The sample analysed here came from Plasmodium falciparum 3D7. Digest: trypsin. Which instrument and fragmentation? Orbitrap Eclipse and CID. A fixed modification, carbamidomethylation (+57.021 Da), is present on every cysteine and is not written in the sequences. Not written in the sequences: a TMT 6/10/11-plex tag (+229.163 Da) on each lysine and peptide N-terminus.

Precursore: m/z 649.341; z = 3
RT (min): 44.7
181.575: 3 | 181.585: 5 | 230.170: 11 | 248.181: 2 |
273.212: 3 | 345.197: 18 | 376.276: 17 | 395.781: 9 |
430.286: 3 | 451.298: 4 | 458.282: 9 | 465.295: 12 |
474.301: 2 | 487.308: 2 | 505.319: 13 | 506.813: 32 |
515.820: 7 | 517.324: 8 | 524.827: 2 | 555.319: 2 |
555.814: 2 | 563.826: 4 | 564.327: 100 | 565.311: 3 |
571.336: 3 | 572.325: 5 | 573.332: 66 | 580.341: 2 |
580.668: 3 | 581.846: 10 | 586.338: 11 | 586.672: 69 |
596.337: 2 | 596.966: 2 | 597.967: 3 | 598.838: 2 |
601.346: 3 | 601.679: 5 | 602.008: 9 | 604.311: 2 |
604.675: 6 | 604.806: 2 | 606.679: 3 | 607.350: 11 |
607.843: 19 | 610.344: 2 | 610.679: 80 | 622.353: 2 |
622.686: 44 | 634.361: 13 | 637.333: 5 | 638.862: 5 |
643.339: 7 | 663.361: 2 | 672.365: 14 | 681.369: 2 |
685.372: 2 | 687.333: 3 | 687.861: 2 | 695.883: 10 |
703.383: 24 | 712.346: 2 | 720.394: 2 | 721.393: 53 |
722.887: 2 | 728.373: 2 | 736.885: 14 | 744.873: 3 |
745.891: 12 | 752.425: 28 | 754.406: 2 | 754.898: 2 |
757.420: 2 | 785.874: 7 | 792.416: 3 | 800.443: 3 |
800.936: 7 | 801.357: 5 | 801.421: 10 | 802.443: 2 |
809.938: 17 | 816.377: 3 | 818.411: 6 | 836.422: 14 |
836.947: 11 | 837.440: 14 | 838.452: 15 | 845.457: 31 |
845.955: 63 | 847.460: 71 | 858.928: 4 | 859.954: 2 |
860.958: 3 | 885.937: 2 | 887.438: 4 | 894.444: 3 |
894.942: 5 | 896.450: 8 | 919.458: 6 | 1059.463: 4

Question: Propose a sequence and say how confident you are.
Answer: DINKT[Phospho]DSEEK
Posterior probability: 0.90
Next best: DINKTDS[Phospho]EEK (0.10)

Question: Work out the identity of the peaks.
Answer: 230.170 (whole tag) | 345.197 (b1) | 376.276 (y1) | 430.286 (a2) | 458.282 (b2) | 465.295 (b4^2+) | 487.308 (y2-H2O) | 505.319 (y2) | 506.813 (b5-H3PO4^2+) | 564.327 (b6-H3PO4^2+) | 572.325 (b3) | 604.311 (b6-H2O^2+) | 604.806 (b6-NH3^2+) | 607.843 (b7-H3PO4^2+) | 634.361 (y3) | 638.862 (y7-H3PO4^2+) | 643.339 (p-H2O^3+) | 672.365 (b8-H3PO4^2+) | 695.883 (y8-H3PO4^2+) | 703.383 (y4-H2O) | 712.346 (b8-H2O^2+) | 721.393 (y4) | 736.885 (b9-H3PO4^2+) | 744.873 (y8^2+) | 752.425 (y9-H3PO4^2+) | 785.874 (b9^2+) | 792.416 (y9-H2O^2+) | 801.421 (y9^2+) | 818.411 (y5-H2O) | 836.422 (y5) | 919.458 (y6-H3PO4)

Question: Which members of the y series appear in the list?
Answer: y1, y2, y3, y4, y5, y8 and y9.

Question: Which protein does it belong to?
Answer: FPL domain-containing protein (PF3D7_0619000.2, A0A143ZX45), residues 1065 to 1074; the same sequence is also encoded elsewhere (other genes: 1).

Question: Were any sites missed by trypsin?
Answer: 1 skipped, after K4.

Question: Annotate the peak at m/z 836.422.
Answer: m/z 836.422 is identified as y5, representing the last 5 residues (DSEEK), charge 1+.